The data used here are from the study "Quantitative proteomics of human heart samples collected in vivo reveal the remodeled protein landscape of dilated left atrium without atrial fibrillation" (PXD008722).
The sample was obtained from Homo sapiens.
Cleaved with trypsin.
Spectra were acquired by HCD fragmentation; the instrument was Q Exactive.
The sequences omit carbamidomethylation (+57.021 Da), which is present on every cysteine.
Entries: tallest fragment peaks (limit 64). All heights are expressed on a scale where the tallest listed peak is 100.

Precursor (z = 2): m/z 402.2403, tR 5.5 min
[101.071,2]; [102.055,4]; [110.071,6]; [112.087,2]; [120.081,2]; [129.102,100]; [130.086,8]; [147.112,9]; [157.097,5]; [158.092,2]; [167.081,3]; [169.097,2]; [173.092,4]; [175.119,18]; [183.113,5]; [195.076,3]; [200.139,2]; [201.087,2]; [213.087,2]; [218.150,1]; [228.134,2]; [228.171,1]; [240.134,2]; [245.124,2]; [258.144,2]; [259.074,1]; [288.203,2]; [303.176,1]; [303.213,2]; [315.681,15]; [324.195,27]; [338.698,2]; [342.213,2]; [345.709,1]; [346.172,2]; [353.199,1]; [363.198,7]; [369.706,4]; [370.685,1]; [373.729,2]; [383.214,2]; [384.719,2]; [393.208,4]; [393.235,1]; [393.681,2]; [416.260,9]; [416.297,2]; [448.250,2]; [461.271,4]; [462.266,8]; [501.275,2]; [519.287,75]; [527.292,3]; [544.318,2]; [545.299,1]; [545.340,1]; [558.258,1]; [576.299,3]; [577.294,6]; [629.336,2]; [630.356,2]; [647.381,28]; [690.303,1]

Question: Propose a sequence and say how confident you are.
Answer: GVKGVTSR (high)

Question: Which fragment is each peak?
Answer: 175.119 y1 +R | 363.198 y3 +TS | 462.266 y4 +V | 519.287 y5 +G | 647.381 y6 +K | 324.195 y6^2 | 373.729 y7^2 +V | 157.097 b2 +GV | 342.213 b4 +KG | 158.092 y1-NH3 | 245.124 y2-NH3 | 346.172 y3-NH3 | 501.275 y5-H2O | 630.356 y6-NH3 | 315.681 y6-NH3^2 | 129.102 a2 | 393.235 precursor-H2O^2 | 228.171 int VK | 240.134 int GVT-H2O | 258.144 int GVT | 112.087 imm. R-NH3

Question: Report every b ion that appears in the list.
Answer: b2 and b4.

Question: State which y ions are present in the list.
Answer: y1, y3, y4, y5, y6 and y7.

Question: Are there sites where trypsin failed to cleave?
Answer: 1 missed: after K3.

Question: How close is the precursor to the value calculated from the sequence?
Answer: Calculation gives m/z 402.2403, hence an error of -0.1 ppm.